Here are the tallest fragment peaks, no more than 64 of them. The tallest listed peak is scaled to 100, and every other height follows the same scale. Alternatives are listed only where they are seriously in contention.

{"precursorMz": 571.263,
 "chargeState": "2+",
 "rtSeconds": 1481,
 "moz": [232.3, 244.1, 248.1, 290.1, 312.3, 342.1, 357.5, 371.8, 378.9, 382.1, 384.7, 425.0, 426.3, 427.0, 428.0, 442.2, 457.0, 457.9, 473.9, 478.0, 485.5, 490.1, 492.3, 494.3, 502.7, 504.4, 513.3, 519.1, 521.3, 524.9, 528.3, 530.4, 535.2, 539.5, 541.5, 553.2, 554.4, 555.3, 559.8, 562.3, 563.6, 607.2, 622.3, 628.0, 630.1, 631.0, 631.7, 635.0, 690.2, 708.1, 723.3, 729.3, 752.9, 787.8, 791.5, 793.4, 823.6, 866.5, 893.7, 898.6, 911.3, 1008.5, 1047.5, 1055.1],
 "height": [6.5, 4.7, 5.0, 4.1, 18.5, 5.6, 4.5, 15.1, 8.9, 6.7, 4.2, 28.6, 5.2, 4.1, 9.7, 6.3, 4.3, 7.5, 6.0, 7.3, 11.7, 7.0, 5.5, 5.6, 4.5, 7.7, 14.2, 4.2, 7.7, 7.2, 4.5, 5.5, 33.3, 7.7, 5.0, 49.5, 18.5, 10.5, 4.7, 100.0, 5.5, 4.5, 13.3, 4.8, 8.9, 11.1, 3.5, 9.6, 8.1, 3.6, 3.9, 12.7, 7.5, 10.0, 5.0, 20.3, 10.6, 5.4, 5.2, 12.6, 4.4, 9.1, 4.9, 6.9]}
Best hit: QM[Oxidation]LMGAGFDR
Posterior probability: 0.85
Next best: QMLM[Oxidation]GAGFDR, 0.15
The doubt is over which residue is modified.
Elemental formula: C47H76N14O15S2 | Share of listed intensity explained: 21% | Cleavages seen: 4 of 9 | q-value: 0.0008 | Protein's organism: Trichococcus patagoniensis | Observed mass: 1140.511 Da | Order taken from the database: Q1-M2, L3-M4, G5-A6, G7-F8, D9-R10
What each peak is for the leading candidate: 290.1 (y2); 494.3 (y4); 622.3 (y6); 866.5 (y8); 248.1 (a2); 492.3 (a4); 562.3 (precursor-18^2+)

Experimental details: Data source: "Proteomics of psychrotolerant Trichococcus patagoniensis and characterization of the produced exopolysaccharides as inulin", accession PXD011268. The sample was taken from Trichococcus patagoniensis. Recorded for this sample: strain: DSM 18806T; material: cells; treatment: growth at 30 °C; extract: French press lysate, in-gel tryptic digest; fraction: gel slice a. The protease used was trypsin. Which instrument and fragmentation? LTQ Orbitrap and CID. Fragment tolerance: 0.5 m/z.